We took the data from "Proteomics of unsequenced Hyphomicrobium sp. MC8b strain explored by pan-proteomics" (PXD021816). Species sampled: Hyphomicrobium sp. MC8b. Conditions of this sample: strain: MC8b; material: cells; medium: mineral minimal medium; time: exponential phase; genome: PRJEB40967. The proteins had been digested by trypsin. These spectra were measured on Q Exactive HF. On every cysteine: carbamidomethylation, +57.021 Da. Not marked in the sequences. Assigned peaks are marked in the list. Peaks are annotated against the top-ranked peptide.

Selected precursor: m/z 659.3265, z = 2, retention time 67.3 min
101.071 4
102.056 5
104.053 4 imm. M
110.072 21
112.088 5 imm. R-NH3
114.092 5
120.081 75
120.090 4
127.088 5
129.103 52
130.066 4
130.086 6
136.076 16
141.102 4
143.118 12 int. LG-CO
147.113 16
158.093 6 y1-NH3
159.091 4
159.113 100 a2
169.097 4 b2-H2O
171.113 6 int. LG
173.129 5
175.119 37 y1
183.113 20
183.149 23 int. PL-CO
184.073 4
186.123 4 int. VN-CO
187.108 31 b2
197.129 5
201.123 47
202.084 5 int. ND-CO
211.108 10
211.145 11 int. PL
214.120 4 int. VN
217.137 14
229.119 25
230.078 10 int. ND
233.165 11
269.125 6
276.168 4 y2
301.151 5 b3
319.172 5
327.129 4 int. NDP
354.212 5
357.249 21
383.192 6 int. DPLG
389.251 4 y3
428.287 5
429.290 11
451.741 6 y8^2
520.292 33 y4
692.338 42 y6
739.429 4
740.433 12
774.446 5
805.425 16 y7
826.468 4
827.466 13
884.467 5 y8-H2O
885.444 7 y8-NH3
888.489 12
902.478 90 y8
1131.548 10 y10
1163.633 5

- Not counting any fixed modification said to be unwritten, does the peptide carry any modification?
  Modifications to report: none.

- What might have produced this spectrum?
  1) SVNDPLGDMLTR: 0.99

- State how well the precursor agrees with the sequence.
  Theory gives m/z 659.3270; the error is then -0.8 ppm.

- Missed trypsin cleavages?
  Missed sites: 0.